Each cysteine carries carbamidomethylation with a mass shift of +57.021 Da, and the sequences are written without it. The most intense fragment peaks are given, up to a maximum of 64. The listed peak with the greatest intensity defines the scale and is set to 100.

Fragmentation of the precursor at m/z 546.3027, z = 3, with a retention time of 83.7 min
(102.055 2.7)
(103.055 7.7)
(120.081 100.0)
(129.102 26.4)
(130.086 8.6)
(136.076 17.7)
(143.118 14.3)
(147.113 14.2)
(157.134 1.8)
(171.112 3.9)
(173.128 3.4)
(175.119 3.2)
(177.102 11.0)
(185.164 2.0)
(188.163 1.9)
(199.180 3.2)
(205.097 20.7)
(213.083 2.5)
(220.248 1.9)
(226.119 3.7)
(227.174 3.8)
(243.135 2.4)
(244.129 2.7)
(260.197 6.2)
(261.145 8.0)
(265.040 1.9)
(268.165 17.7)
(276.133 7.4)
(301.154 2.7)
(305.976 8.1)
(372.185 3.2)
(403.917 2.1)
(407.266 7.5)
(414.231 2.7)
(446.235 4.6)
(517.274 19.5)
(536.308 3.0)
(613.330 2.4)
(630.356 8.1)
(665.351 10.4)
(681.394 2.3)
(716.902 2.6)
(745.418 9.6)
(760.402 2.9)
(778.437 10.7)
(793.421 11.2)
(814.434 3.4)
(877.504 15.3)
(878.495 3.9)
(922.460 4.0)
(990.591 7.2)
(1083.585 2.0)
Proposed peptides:
  FGAAGDKIVIEEFLK (99%)
Modified residues: none
Molecular formula: C77H121N17O22
Precursor error: -0.6 ppm
Intensity explained: 62%
Bonds covered: 11 of 14
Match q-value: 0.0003
Source protein: Phosphoribosylamine--glycine ligase (purD, Q18CW4)
Position in protein: 175-189
Species: Clostridioides difficile
Residues the ladder does not order: A4-K7
What each peak is: 102.06 imm(E); 120.08 imm(F); 129.10 y1-H2O; 130.09 y1-NH3; 147.11 y1; 177.10 a2; 205.10 b2; 243.14 internal-IE; 244.13 internal-DK; 260.20 y2; 276.13 b3; 372.19 b8-NH3^2+; 407.27 y3; 536.31 y4; 665.35 y5; 681.39 y12^2+; 716.90 y13^2+; 745.42 y14^2+; 760.40 b8; 778.44 y6; 877.50 y7; 990.59 y8; 1083.59 b11-H2O
Apparently also in the isolation window: GIEYLAEAAR/2 at m/z 546.79, with 171.11 b2; 175.12 y1; 446.24 y4; 517.27 y5; 630.36 y6; 793.42 y7; 922.46 y8

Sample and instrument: Taxon: Clostridioides difficile 630. Sample details: strain: 630; material: spores; extract: total spore proteins, urea 8 M. enzyme=trypsin. Instrument = Q Exactive HF; fragmentation = HCD.